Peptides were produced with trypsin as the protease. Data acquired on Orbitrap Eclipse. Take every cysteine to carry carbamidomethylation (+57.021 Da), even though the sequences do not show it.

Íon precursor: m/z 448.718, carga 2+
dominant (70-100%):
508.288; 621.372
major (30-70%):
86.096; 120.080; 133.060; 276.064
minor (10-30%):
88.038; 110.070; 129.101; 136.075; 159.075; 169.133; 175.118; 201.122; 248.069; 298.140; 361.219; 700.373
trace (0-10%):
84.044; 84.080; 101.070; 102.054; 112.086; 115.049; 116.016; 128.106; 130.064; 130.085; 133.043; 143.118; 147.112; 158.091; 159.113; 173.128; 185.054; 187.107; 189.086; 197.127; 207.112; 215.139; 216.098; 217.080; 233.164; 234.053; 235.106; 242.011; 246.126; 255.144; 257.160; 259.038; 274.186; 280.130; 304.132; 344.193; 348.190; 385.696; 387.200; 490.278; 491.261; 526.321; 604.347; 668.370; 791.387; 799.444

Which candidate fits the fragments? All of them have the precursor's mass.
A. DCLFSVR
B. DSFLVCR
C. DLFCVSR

DCLFSVR, option A.

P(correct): 0.99
Assigned peaks: 86.096: immonium L/I; 88.038: a1; 112.086: immonium R-NH3; 120.080: immonium F; 133.043: immonium C(cam); 158.091: y1-NH3; 159.113: internal SV-CO; 175.118: y1; 187.107: internal SV; 207.112: internal FS-CO; 235.106: internal FS; 248.069: a2; 257.160: y2-NH3; 274.186: y2; 276.064: b2; 344.193: y3-NH3; 348.190: internal LFS; 361.219: y3; 490.278: y4-H2O; 491.261: y4-NH3; 508.288: y4; 604.347: y5-NH3; 621.372: y5